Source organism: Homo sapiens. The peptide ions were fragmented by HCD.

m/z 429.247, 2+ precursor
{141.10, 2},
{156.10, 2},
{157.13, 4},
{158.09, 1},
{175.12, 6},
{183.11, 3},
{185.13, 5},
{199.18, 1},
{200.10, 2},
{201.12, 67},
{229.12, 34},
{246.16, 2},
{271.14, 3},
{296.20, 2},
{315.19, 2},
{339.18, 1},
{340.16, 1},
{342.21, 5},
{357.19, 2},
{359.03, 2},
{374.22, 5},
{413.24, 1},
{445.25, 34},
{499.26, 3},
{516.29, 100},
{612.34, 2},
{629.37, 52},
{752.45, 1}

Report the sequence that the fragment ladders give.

Precursor (2+) at m/z 429.247: neutral mass 856.479 Da.

Beginning at water plus a proton (19.018), read the y ions from the C-terminus:
y1 175.12: +156.10 = R
y2 246.16: +71.04 = A
y3 374.22: +128.06 = Q
y4 445.25: +71.03 = A
y5 516.29: +71.04 = A
y6 629.37: +113.08 = L/I
What remains between the final y ion and the whole peptide (MH+)? 228.12 = a gap consistent with D + L/I, or E + V

b ladder, starting at 1.007 for a proton, read from the N-terminus:
b2 229.12: +228.11 = a gap consistent with D + L/I, or E + V, or M + P
b3 342.21: +113.09 = L/I
b4 413.24: +71.03 = A

Partial sequence: [228.11 Da]LAAQAR. Any L could be I.

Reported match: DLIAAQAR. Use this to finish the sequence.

228.11: DL, 228.111 by calculation
Calculated mass 856.477 Da; observed 856.479 Da.

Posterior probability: 0.99
Fragment annotation: 157.13 is int. IA-CO, 158.09 is y1-NH3, 175.12 is y1, 185.13 is int. IA, 200.10 is int. AQ, 201.12 is a2, 229.12 is b2, 246.16 is y2, 271.14 is int. AAQ, 315.19 is y6(2+), 342.21 is b3, 357.19 is y3-NH3, 374.22 is y3, 413.24 is b4, 445.25 is y4, 499.26 is y5-NH3, 516.29 is y5, 629.37 is y6